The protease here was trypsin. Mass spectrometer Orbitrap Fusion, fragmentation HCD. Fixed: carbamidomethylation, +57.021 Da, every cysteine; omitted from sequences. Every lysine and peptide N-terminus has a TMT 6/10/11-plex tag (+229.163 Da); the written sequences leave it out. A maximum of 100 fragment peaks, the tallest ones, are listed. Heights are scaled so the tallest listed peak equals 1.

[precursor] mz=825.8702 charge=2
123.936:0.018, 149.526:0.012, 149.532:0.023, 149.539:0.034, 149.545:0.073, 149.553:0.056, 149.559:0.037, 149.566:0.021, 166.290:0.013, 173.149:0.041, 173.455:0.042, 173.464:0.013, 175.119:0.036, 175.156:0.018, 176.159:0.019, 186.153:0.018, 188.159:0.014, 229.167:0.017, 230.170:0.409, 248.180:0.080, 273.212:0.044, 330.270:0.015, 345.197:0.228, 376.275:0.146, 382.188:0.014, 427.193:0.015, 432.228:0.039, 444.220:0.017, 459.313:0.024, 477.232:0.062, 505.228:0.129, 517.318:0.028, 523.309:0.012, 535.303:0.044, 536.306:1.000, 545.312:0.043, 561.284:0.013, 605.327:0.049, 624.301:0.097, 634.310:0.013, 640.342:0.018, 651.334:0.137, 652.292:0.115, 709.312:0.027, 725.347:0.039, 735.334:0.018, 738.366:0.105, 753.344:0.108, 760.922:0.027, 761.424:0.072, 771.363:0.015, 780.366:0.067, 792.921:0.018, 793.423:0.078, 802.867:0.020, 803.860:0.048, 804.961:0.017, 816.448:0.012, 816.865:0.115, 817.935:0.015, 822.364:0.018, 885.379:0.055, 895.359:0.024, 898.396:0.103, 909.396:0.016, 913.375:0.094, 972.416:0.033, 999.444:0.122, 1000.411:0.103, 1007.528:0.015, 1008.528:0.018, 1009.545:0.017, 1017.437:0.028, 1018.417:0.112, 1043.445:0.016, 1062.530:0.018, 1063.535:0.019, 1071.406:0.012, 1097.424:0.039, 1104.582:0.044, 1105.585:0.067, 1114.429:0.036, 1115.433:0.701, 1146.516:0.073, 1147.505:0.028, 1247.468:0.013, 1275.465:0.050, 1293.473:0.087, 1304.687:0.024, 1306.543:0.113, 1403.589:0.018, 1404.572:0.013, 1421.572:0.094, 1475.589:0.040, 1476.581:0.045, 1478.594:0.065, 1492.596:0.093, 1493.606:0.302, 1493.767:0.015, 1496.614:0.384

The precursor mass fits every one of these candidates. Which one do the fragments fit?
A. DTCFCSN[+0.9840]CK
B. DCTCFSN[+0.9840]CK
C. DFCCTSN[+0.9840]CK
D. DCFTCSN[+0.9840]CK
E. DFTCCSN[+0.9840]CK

The answer is D.

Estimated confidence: very high
Labelled peaks:
y1 376.275
y2 536.306
y3 651.334
y4 738.366
y5 898.396
y6 999.444
y7 1146.516
y8 1306.543
b1 345.197
b2 505.228
b3 652.292
b4 753.344
b5 913.375
b6 1000.411
b7 1115.433
b8 1275.465
y3-NH3 634.310
b4-H2O 735.334
b5-H2O 895.359
b7-H2O 1097.424
a2 477.232
a3 624.301
a4 725.347
a5 885.379
a6 972.416
a8 1247.468
parent-H2O(2+) 816.865
whole tag 230.170